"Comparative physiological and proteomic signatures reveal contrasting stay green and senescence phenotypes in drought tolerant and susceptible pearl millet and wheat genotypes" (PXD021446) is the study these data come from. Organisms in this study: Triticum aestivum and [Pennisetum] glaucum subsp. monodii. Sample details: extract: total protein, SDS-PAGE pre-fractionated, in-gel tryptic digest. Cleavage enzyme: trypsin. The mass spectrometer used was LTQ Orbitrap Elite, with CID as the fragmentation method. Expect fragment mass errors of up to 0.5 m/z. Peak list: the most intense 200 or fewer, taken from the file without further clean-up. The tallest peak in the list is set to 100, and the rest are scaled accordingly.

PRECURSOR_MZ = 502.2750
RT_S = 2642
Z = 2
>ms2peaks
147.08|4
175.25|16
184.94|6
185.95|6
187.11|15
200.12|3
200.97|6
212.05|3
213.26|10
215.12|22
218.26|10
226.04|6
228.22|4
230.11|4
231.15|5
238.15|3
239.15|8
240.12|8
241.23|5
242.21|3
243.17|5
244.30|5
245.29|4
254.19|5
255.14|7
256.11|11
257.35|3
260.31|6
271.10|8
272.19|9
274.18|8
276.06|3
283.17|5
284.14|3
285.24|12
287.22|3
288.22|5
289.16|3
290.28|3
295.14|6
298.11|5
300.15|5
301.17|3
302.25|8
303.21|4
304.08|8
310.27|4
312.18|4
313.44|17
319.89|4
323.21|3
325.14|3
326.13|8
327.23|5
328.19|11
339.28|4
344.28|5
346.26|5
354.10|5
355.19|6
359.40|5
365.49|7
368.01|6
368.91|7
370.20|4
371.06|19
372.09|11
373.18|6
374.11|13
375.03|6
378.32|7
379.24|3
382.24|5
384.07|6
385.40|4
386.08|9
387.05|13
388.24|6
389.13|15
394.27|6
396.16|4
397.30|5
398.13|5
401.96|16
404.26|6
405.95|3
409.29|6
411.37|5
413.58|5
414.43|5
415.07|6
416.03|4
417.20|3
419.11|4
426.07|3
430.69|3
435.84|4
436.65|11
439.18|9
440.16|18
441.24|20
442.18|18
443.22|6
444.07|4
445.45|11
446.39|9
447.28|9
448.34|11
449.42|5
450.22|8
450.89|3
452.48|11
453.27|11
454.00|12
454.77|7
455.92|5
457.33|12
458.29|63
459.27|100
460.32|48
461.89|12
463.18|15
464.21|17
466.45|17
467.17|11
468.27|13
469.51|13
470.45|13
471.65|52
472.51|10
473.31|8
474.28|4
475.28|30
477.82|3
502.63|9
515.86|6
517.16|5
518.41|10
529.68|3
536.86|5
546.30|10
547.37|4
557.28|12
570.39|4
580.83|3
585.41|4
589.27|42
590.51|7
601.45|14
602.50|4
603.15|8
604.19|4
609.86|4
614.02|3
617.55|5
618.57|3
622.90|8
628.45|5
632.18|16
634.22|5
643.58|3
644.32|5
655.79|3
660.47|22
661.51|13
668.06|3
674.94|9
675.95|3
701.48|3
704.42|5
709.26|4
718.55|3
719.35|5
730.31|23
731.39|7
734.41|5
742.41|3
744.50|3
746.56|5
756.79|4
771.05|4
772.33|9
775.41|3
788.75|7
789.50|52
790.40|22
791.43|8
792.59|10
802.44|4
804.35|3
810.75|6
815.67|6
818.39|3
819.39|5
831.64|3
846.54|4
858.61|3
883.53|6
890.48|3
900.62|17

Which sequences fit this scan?
LTEAAEK[Carbamyl]AK 85%

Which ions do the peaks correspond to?
789.50 y7; 589.27 y5; 790.40 y7 M+1; 215.12 b2; 660.47 y6; 389.13 y3; 187.11 a2; 468.27 b5-H2O; 518.41 y4; 218.26 y2; 147.08 y1; 890.48 y8

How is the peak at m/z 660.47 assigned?
m/z 660.47 is labelled y6, which refers to the last 6 residues (AAEKAK), charge 1+.

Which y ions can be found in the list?
y1, y2, y3, y4, y5, y6, y7 and y8.

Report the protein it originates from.
Chloroplast heat shock protein 70 (A4ZYQ0, Cenchrus americanus), residues 300 to 308; it is shared, with other genes numbering 7.